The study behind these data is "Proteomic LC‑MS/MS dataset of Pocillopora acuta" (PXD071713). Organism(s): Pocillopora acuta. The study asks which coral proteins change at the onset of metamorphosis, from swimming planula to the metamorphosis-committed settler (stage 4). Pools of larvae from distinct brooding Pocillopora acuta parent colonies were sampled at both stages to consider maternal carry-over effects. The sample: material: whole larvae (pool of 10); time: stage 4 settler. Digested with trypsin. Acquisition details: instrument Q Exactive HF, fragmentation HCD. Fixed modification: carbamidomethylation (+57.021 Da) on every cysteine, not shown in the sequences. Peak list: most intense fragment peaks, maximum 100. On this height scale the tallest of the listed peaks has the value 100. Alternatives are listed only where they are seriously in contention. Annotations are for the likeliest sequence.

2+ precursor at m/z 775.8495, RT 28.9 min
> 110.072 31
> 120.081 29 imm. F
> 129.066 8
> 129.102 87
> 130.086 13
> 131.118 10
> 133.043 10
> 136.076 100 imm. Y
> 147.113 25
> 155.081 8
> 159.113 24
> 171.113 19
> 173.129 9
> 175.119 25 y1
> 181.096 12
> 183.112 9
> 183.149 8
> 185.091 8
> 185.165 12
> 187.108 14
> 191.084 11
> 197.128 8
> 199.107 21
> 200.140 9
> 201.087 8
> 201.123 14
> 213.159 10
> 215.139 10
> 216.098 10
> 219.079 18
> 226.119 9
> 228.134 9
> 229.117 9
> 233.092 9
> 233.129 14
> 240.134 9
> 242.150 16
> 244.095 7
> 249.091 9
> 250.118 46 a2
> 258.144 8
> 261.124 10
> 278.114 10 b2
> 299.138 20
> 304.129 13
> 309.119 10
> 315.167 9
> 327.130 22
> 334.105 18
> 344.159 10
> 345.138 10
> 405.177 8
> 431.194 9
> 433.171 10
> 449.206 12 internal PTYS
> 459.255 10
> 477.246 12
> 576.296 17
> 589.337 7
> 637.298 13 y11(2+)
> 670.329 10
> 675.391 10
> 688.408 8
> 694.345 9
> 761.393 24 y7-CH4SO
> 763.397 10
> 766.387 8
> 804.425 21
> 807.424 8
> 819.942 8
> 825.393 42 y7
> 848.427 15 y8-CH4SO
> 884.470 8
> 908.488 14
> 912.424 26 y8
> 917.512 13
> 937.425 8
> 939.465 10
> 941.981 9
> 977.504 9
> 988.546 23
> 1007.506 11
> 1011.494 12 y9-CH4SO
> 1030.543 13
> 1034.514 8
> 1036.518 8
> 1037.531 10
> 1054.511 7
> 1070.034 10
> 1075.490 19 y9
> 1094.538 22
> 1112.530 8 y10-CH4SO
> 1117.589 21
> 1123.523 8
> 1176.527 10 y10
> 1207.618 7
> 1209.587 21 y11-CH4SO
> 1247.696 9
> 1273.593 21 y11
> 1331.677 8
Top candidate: NYPTYSPFATM[Oxidation]SR
Confidence: 0.99
Mass error: -1.7 ppm; Explained intensity: 29%; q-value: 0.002; Order taken from the database: N1-Y2, P7-S12